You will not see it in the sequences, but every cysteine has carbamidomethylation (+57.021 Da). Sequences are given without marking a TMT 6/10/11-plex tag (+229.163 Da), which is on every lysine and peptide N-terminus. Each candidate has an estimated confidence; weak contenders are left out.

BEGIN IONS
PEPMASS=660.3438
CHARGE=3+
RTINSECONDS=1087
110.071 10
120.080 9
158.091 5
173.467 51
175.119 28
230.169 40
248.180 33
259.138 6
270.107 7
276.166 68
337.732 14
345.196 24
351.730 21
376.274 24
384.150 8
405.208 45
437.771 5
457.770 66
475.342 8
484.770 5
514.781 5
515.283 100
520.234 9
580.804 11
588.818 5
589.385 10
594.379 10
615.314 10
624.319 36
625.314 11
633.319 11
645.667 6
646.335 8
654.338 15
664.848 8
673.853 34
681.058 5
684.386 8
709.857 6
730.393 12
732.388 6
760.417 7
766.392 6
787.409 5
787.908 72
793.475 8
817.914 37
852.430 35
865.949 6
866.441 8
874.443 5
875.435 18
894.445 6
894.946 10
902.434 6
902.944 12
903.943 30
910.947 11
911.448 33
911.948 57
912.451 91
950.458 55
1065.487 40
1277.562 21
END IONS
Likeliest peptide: DKPDDMSVLDETR
Confidence: 0.99
Precursor error: +0.6 ppm | Matched intensity: 59% | Bond coverage: 11 of 12 | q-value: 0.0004 | Organism: Chaetomium thermophilum | Measured neutral mass: 1978.010 Da | Stretches of unproven order: P3-D4
Matched peaks: 158.09: y1-NH3, 175.12: y1, 230.17: whole tag, 259.14: y2-NH3, 276.17: y2, 345.20: b1, 351.73: b2++, 405.21: y3, 457.77: b4++, 515.28: b5++, 520.23: y4, 580.80: b6++, 624.32: b7++, 633.32: y5, 654.34: precursor-H2O+++, 664.85: b8-H2O++, 673.85: b8++, 730.39: b9++, 732.39: y6, 787.91: b10++, 817.91: y12++, 852.43: b11++, 894.45: b12-NH3++, 894.95: b12-NH3++ isotope, 950.46: y8, 1065.49: y9, 1277.56: y11

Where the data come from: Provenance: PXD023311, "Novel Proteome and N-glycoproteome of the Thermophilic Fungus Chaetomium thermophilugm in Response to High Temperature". The sample is from Thermochaetoides thermophila. The protein sample was treated with trypsin for digestion. Fragmentation was carried out by HCD, with Q Exactive Plus as the instrument.